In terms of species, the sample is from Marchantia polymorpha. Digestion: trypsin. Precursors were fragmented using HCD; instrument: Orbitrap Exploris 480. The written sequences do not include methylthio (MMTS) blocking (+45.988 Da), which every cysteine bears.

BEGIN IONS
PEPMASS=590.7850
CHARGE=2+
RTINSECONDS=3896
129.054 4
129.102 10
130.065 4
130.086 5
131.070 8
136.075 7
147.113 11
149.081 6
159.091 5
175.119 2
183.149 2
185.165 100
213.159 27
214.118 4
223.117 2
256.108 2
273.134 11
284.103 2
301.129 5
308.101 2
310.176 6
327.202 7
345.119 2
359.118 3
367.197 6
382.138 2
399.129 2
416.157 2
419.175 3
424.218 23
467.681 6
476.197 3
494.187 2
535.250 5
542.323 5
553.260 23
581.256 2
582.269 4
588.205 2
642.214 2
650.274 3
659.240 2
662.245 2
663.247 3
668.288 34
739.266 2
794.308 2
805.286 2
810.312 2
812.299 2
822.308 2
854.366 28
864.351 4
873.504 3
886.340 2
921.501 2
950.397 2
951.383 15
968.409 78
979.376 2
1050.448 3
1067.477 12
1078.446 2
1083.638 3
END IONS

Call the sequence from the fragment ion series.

A precursor at m/z 590.7850 with charge 2+ means a neutral mass of 1179.555 Da.

Reading the y ions from the C-terminus, with water plus a proton (19.018) as the start:
y1 147.113: +128.095 = K
y2 310.176: +163.063 = Y
y3 367.197: +57.021 = G
y4 424.218: +57.021 = G
y5 553.260: +129.042 = E
y6 668.288: +115.028 = D
y7 854.366: +186.078 = W
y8 968.409: +114.043 = N
y9 1067.477: +99.068 = V
How far from the last y ion to MH+? 113.09 = L/I

b series, read from the N-terminus, beginning at a proton (1.007):
b2 213.159: +212.152 = a gap, perhaps L/I + V
b3 327.202: +114.043 = N

Match = LVNWDEGGYK, mass (calc.) = 1179.556 Da. The steps do not tell L from I, so the letters chosen there are not shown by the ladders.

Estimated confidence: 0.99
Peaks accounted for: 129.102 [y1-H2O], 130.086 [y1-NH3], 136.075 [Y immonium], 147.113 [y1], 159.091 [W immonium], 185.165 [a2], 213.159 [b2], 214.118 [int(VN)], 273.134 [int(NW-CO)], 301.129 [int(NW)], 310.176 [y2], 327.202 [b3], 359.118 [int(DEGG)], 367.197 [y3], 416.157 [int(NWD)], 419.175 [y7-NH3^2], 424.218 [y4], 476.197 [y8-NH3^2], 535.250 [y5-H2O], 553.260 [y5], 582.269 [parent-NH3^2], 650.274 [y6-H2O], 668.288 [y6], 854.366 [y7], 950.397 [y8-H2O], 951.383 [y8-NH3], 968.409 [y8], 1050.448 [y9-NH3], 1067.477 [y9]